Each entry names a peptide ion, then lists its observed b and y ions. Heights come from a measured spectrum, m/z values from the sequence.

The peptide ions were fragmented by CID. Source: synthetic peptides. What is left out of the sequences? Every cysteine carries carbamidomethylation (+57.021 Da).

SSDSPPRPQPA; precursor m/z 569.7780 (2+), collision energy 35
175.071/4 b2
187.108/30 y2
290.098/7 b3
315.166/1 y3
333.190/1 y6++
364.172/1 b7++
377.130/44 b4
381.716/58 y7++
412.219/24 y4
425.233/9 y8++
474.183/16 b5
476.728/8 b9++
482.746/14 y9++
525.254/16 b10++
665.373/24 y6
727.337/36 b7
762.426/100 y7
824.390/1 b8
849.458/23 y8
952.448/85 b9
964.485/9 y9
1049.501/1 b10
1051.517/1 y10

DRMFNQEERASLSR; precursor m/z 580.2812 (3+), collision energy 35
175.119/7 y1
188.121/1 y3++
202.092/1 b3++
262.151/3 y2
267.156/1 y5++
272.135/6 b2
332.647/2 b5++
345.206/20 y6++
375.235/6 y3
396.677/2 b6++
403.176/3 b3
409.728/100 y7++
461.198/2 b7++
462.267/14 y4
474.249/7 y8++
525.719/5 b8++
533.304/25 y5
538.278/9 y9++
550.244/12 b4
595.300/10 y10++
603.770/6 b9++
639.288/4 b10++
664.287/10 b5
668.834/32 y11++
682.804/10 b11++
689.405/5 y6
734.354/59 y12++
739.346/17 b12++
782.862/38 b13++
792.346/12 b6
812.405/2 y13++
818.448/2 y7
921.388/29 b7
947.490/1 y8
1050.431/6 b8
1075.549/1 y9
1189.592/1 y10
1206.532/1 b9
1277.569/1 b10
1336.660/1 y11

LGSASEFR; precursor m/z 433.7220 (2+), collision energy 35
171.113/29 b2
175.119/4 y1
258.145/17 b3
269.635/1 y4++
305.153/1 y5++
322.187/33 y2
329.182/15 b4
348.669/20 y6++
377.180/36 y7++
416.214/100 b5
451.230/23 y3
538.262/98 y4
545.257/8 b6
609.299/34 y5
692.325/2 b7
696.331/93 y6
753.353/51 y7